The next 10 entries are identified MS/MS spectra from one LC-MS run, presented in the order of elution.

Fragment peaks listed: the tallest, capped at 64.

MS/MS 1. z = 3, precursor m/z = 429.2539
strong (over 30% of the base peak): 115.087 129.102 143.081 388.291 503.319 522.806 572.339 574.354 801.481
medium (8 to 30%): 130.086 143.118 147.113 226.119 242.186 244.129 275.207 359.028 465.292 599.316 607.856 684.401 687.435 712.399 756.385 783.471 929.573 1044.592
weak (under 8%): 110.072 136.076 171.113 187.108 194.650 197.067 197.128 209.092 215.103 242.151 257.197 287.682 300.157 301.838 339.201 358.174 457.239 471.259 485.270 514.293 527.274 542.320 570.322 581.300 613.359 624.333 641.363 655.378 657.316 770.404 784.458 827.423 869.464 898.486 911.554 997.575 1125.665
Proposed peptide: AAVDKNLADLKK (almost certain)
Formula: C56H100N16O18
Bond coverage: 11 of 11
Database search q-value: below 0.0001
Organism: Sordaria macrospora
Neutral mass: 1284.740 Da
Identified fragments: y1 +K = 147.11, y2 +K = 275.21, y3 +L = 388.29, y3++ = 194.65, y4 +D = 503.32, y5 +A = 574.35, y5++ = 287.68, y6 +L = 687.44, y7 +N = 801.48, y8 +K = 929.57, y8++ = 465.29, y9 +D = 1044.59, y9++ = 522.81, y10++ +V = 572.34, y11++ +A = 607.86, b2 +AA = 143.08, b3 +V = 242.15, b5 +DK = 485.27, b6 +N = 599.32, b6++ = 300.16, b7 +L = 712.40, b11++ = 570.32, y1-H2O = 129.10, y1-NH3 = 130.09, y2-H2O = 257.20, y7-H2O = 783.47, y7-NH3 = 784.46, y8-H2O = 911.55, y9-NH3++ = 514.29, y10-H2O = 1125.67, b6-H2O = 581.30, a2 = 115.09, a7 = 684.40, int(AV-CO) = 143.12, int(AV) = 171.11, int(VD-CO) = 187.11, int(VD) = 215.10, int(LK) = 242.19, int(DK) = 244.13, int(DKN) = 358.17, int(VDKN) = 457.24, int(DKNL) = 471.26

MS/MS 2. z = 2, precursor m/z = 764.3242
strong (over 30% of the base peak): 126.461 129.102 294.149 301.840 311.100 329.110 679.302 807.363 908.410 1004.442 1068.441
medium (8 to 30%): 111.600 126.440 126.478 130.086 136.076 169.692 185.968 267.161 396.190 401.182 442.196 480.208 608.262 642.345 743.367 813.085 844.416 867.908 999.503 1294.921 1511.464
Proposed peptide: DGSSLC[Carbamidomethyl]TGAAQADM[Oxidation]K (almost certain)
Formula: C58H98N18O26S2
Bond coverage: 7 of 14
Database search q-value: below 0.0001
Organism: Sordaria macrospora
Neutral mass: 1526.634 Da
Identified fragments: y2 +M[Oxidation]K = 294.15, y4 +AD = 480.21, y5 +Q = 608.26, y6 +A = 679.30, y8 +GA = 807.36, y9 +T = 908.41, y10 +C[Carbamidomethyl] = 1068.44, y1-H2O = 129.10, y1-NH3 = 130.09, y8-CH4SO = 743.37, y9-CH4SO = 844.42, y10-CH4SO = 1004.44, b4-H2O = 329.11, b5-H2O = 442.20

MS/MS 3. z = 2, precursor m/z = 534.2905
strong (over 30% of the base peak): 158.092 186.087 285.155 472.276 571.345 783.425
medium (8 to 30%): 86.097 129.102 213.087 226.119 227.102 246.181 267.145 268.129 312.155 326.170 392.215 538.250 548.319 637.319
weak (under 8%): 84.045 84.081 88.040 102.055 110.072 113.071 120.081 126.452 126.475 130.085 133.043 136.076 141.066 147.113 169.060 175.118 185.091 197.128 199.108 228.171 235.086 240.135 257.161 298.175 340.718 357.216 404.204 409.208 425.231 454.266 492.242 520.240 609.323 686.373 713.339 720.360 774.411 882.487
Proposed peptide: NAVPDVPEVK (almost certain)
Formula: C47H78N12O16
Bond coverage: 7 of 9
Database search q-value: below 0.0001
Organism: Sordaria macrospora
Neutral mass: 1066.566 Da
Identified fragments: y1 +K = 147.11, y2 +V = 246.18, y4 +PE = 472.28, y5 +V = 571.35, y6 +D = 686.37, y7 +P = 783.43, y7++ = 392.22, y8 +V = 882.49, b2 +NA = 186.09, b3 +V = 285.16, y1-H2O = 129.10, y1-NH3 = 130.09, y2-H2O = 228.17, y3-H2O = 357.22, y4-H2O = 454.27, b2-NH3 = 169.06, b3-H2O = 267.15, b3-NH3 = 268.13, a2 = 158.09, a3 = 257.16, int(PD-CO) = 185.09, int(VP) = 197.13, int(PE-CO) = 199.11, int(PD) = 213.09, int(PE) = 227.10, int(VPD) = 312.16, int(VPE) = 326.17, int(PDVP) = 409.21, int(PDVPE) = 538.25, int(PDVPEV) = 637.32, immonium E-H2O = 84.05, immonium K-NH3 = 84.08, immonium D = 88.04, immonium E = 102.06

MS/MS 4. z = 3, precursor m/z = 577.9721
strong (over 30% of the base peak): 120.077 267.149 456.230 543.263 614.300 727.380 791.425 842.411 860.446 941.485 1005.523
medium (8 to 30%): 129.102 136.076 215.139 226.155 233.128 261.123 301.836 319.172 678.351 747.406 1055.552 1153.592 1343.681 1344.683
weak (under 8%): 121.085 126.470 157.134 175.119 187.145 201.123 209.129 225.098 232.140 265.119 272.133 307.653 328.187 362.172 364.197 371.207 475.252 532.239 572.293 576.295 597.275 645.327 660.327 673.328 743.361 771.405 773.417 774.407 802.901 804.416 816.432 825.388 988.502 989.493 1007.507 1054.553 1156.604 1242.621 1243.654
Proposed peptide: KPYTSTLVDLASHSGR (almost certain)
Formula: C75H122N22O25
Bond coverage: 13 of 15
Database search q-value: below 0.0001
Organism: Sordaria macrospora
Neutral mass: 1730.894 Da
Identified fragments: y1 +R = 175.12, y2 +G = 232.14, y3 +S = 319.17, y4 +H = 456.23, y5 +S = 543.26, y5++ = 272.13, y6 +A = 614.30, y6++ = 307.65, y7 +L = 727.38, y7++ = 364.20, y8 +D = 842.41, y9 +V = 941.49, y10 +L = 1054.55, y12 +ST = 1242.62, y13 +T = 1343.68, b2 +KP = 226.16, b6 = 678.35, b7 +L = 791.43, b9 +VD = 1005.52, y6-NH3 = 597.28, y8-NH3 = 825.39, b2-NH3 = 209.13, b3-H2O = 371.21, b6-H2O = 660.33, b7-H2O = 773.42, b7-NH3 = 774.41, b9-NH3 = 988.50, precursor-NH3+++ = 572.29, int(TL-CO) = 187.15, int(TL) = 215.14, int(SH) = 225.10, int(PY-CO) = 233.13, int(PY) = 261.12, int(YT) = 265.12, int(LVD) = 328.19, int(PYT) = 362.17, immonium Y = 136.08, y13 isotope = 1344.68
Probably co-isolated: FFGGGITAQEK/2 at m/z 577.80, with y4 = 475.25, y5 = 576.30, y9 = 860.45, y10 = 1007.51

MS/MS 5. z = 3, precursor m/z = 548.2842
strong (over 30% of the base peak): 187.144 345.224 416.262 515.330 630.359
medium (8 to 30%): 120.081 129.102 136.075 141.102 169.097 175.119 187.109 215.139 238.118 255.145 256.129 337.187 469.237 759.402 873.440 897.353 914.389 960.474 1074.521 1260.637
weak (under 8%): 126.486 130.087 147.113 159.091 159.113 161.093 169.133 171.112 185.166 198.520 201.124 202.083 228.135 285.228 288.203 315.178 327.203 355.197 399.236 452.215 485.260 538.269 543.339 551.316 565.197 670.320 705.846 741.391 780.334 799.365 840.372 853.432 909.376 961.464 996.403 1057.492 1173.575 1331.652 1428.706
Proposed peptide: TLPASVNSNEDVAGLR (almost certain)
Formula: C68H115N21O26
Bond coverage: 13 of 15
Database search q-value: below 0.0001
Organism: Sordaria macrospora
Neutral mass: 1641.831 Da
Identified fragments: y1 +R = 175.12, y2 +L = 288.20, y3 +G = 345.22, y4 +A = 416.26, y5 +V = 515.33, y6 +D = 630.36, y7 +E = 759.40, y8 +N = 873.44, y9 +S = 960.47, y10 +N = 1074.52, y11 +V = 1173.58, y13 +AS = 1331.65, y14 +P = 1428.71, b2 +TL = 215.14, y4-NH3 = 399.24, y7-H2O = 741.39, y10-NH3 = 1057.49, y14-H2O++ = 705.85, b6-H2O = 551.32, a2 = 187.14, int(PA-CO) = 141.10, int(SV-CO) = 159.11, int(PA) = 169.10, int(VA) = 171.11, int(SV) = 187.11, int(NS) = 202.08, int(VAG) = 228.14, int(PAS-H2O) = 238.12, int(PAS) = 256.13, int(PASV) = 355.20, int(PASVN) = 469.24

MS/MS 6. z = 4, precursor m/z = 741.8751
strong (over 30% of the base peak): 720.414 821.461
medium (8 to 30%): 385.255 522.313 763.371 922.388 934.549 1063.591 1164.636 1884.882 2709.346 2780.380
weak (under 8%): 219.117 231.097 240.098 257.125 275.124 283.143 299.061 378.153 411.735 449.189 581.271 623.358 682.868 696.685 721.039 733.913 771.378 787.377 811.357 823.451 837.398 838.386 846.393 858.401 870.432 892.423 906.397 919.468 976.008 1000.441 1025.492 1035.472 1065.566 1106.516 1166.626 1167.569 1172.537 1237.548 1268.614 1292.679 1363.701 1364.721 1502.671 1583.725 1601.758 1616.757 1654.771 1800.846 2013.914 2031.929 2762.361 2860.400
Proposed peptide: NAATAAHEAYKSATDVAQTELTPTHPIR (almost certain)
Formula: C127H202N38O44
Bond coverage: 14 of 27
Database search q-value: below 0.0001
Organism: Sordaria macrospora
Neutral mass: 2963.471 Da
Identified fragments: y3 +PIR = 385.26, y4 +H = 522.31, y5 +T = 623.36, y6 +P = 720.41, y7 +T = 821.46, y8 +L = 934.55, y9 +E = 1063.59, y10 +T = 1164.64, y11 +Q = 1292.68, b3 +NAA = 257.13, b9 = 837.40, b10 +Y = 1000.44, b15 = 1502.67, b16 +V = 1601.76, b18 +AQ = 1800.85, y26-NH3 = 2762.36, b3-NH3 = 240.10, b13-H2O = 1268.61, b16-H2O = 1583.73, b17-H2O = 1654.77, b18-NH3++ = 892.42, b19-NH3 = 1884.88, b20-NH3 = 2013.91, int(TE) = 231.10

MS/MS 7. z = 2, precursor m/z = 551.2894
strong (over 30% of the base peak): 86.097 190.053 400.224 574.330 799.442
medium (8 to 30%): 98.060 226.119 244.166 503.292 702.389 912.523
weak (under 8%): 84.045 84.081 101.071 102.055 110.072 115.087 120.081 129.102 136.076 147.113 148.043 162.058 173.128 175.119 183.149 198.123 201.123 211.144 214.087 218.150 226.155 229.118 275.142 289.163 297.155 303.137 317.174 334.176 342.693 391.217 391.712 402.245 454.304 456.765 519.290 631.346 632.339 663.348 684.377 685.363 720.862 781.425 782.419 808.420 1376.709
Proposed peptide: [Acetyl]-M[Oxidation]IPQATLNR (almost certain)
Formula: C46H80N14O15S
Bond coverage: 8 of 8
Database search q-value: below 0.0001
Organism: Sordaria macrospora
Neutral mass: 1100.564 Da
Identified fragments: y1 +R = 175.12, y2 +N = 289.16, y3 +L = 402.25, y4 +T = 503.29, y5 +A = 574.33, y6 +Q = 702.39, y7 +P = 799.44, y7++ = 400.22, y8 +I = 912.52, y8++ = 456.77, b1 +[Acetyl]-M[Oxidation] = 190.05, b2 +I = 303.14, y6-H2O = 684.38, y6-NH3 = 685.36, y6-H2O++ = 342.69, y7-H2O = 781.43, y7-NH3 = 782.42, y7-H2O++ = 391.22, y7-NH3++ = 391.71, a1 = 162.06, a2 = 275.14, precursor-CH4SO++ = 519.29, int(IP-CO) = 183.15, int(PQ-CO) = 198.12, int(IP) = 211.14, int(PQ) = 226.12, int(PQA) = 297.16, immonium Q-NH3 = 84.05, immonium L/I = 86.10, immonium Q = 101.07

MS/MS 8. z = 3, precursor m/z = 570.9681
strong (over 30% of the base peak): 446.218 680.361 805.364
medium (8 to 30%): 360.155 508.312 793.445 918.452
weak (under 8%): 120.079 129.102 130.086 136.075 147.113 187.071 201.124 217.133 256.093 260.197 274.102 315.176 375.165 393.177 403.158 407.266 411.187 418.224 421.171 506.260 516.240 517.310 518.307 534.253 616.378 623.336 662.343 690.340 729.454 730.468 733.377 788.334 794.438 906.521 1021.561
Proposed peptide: KKFNMPDGVETGFIK (highly likely)
Formula: C78H123N19O22S
Bond coverage: 6 of 14
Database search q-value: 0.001
Organism: Sordaria macrospora
Neutral mass: 1709.882 Da
Identified fragments: y1 +K = 147.11, y2 +I = 260.20, y3 +F = 407.27, y7 = 793.45, b2++ +KK = 129.10, b4 +FN = 518.31, b8 = 918.45, y1-NH3 = 130.09, immonium F = 120.08

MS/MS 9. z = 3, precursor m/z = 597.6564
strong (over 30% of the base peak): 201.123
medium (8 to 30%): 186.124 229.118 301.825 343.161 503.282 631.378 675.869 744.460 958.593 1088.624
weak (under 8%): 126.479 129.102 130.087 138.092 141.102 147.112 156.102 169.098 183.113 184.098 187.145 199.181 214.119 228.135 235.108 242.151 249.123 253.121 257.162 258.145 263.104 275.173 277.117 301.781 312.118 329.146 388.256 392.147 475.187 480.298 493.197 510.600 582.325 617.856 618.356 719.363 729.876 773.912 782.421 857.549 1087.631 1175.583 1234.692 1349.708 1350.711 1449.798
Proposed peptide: DLNVDFETILKDIQK (almost certain)
Formula: C80H131N19O27
Bond coverage: 12 of 14
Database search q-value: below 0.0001
Organism: Sordaria macrospora
Neutral mass: 1789.947 Da
Identified fragments: y1 +K = 147.11, y2 +Q = 275.17, y2++ = 138.09, y3 +I = 388.26, y4 +D = 503.28, y5 +K = 631.38, y6 +L = 744.46, y7 +I = 857.55, y8 +T = 958.59, y9 +E = 1087.63, y10 +F = 1234.69, y10++ = 617.86, b2 +DL = 229.12, b3 +N = 343.16, y1-H2O = 129.10, y1-NH3 = 130.09, y2-H2O = 257.16, y2-NH3 = 258.15, a2 = 201.12, int(NV-CO) = 186.12, int(NV) = 214.12, int(LN) = 228.14, int(DF-CO) = 235.11, int(IQ) = 242.15, int(FE-CO) = 249.12, int(DF) = 263.10, int(FE) = 277.12, int(NVD) = 329.15, int(DFE) = 392.15

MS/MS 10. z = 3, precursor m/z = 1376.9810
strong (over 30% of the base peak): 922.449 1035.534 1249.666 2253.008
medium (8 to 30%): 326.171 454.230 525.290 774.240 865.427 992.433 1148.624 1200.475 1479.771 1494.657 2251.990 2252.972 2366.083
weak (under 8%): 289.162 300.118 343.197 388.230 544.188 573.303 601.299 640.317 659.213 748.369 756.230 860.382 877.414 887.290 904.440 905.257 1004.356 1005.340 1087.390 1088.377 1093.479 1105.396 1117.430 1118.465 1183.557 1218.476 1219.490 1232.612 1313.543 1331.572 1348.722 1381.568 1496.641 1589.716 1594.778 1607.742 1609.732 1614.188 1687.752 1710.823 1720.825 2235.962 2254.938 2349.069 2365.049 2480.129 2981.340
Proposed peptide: GVPLDQFFEDTGC[Carbamidomethyl]AIILPSDEDDDMVTIIGPQDHVNR (highly likely)
Formula: C178H274N46O63S2
Bond coverage: 13 of 36
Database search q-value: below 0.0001
Organism: Sordaria macrospora
Neutral mass: 4127.921 Da
Identified fragments: y2 +NR = 289.16, y3 +V = 388.23, y4 +H = 525.29, y5 +D = 640.32, y7 +PQ = 865.43, y8 +G = 922.45, y9 +I = 1035.53, y10 +I = 1148.62, y11 +T = 1249.67, y12 +V = 1348.72, y13 +M = 1479.77, y20 = 2253.01, y21 +L = 2366.08, y21++ = 1183.56, y21-NH3 = 2349.07, int(PSD) = 300.12, int(PLD) = 326.17, int(PLDQ) = 454.23, int(PSDED) = 544.19, int(PLDQF) = 601.30, int(PSDEDD) = 659.21, int(PLDQFF) = 748.37

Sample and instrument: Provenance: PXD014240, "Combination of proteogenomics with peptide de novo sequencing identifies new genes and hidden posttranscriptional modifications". The sample was obtained from Sordaria macrospora. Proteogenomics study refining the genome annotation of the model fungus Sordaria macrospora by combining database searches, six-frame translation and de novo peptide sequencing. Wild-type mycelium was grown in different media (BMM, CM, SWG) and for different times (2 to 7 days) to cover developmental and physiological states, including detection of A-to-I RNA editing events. Sample conditions: strain: R19027 (wild type); genotype: wild type; genome: PRJNA391581; material: mycelium; time: 7 days; medium: BMM liquid medium; method: trypsin digestion, pH 8. Peptides were generated by digestion with trypsin.